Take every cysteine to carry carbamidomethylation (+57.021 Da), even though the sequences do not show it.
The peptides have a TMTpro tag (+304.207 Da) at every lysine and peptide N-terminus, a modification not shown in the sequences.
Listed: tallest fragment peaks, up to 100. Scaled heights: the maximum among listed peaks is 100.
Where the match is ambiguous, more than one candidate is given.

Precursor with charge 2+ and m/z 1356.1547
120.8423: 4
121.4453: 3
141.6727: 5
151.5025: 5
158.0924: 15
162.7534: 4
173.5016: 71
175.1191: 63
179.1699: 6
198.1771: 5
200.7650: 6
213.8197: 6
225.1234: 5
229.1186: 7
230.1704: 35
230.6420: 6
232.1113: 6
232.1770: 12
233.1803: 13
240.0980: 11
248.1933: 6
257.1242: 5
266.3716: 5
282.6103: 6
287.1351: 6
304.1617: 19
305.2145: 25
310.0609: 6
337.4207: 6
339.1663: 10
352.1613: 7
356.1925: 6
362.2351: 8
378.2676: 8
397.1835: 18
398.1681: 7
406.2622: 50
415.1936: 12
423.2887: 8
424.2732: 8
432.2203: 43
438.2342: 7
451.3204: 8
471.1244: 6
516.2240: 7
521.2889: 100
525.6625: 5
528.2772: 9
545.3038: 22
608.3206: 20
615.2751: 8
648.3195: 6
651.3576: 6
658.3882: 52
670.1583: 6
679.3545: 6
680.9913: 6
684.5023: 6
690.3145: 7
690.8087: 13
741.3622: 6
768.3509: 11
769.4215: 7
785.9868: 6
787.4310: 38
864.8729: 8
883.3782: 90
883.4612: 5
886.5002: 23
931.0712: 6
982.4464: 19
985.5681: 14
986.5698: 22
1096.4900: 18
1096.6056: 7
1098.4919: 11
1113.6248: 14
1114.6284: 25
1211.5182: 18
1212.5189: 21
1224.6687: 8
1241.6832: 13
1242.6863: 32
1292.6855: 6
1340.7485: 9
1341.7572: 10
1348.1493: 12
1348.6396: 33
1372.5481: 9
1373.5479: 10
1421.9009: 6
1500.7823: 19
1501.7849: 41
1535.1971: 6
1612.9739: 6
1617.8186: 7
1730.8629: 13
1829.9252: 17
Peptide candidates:
1. TDSCDVNDCVQQVVELLQER: 99%
Elemental formula: C104[13C]7H184N30[15N]2O42S2
Monoisotopic mass: 2710.2863 Da
Share of listed intensity explained: 55%
Bonds covered: 19 of 19
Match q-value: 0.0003
Peak annotations:
| m/z | ion |
|---|---|
| 158.0924 | y1-NH3 |
| 175.1191 | y1 |
| 229.1186 | internal VE |
| 257.1242 | internal QQ |
| 287.1351 | y2-NH3 |
| 304.1617 | y2 |
| 305.2145 | whole tag |
| 356.1925 | internal VQQ |
| 378.2676 | a1 |
| 406.2622 | b1 |
| 415.1936 | y3-NH3 |
| 432.2203 | y3 |
| 516.2240 | internal CVQQ |
| 521.2889 | b2 |
| 528.2772 | y4-NH3 |
| 545.3038 | y4 |
| 608.3206 | b3 |
| 658.3882 | y5 |
| 768.3509 | b4 |
| 769.4215 | y6-H2O |
| 787.4310 | y6 |
| 883.3782 | b5 |
| 886.5002 | y7 |
| 982.4464 | b6 |
| 985.5681 | y8 |
| 1096.4900 | b7 |
| 1096.6056 | y9-NH3 |
| 1113.6248 | y9 |
| 1211.5182 | b8 |
| 1212.5189 | b8 isotope |
| 1224.6687 | y10-NH3 |
| 1241.6832 | y10 |
| 1340.7485 | y11 |
| 1341.7572 | y11 isotope |
| 1500.7823 | y12 |

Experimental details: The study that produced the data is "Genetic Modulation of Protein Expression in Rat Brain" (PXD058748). Species sampled: Rattus norvegicus. Experimental condition: material: whole brain. Enzyme: trypsin. How were the spectra acquired? On Orbitrap Fusion, using HCD.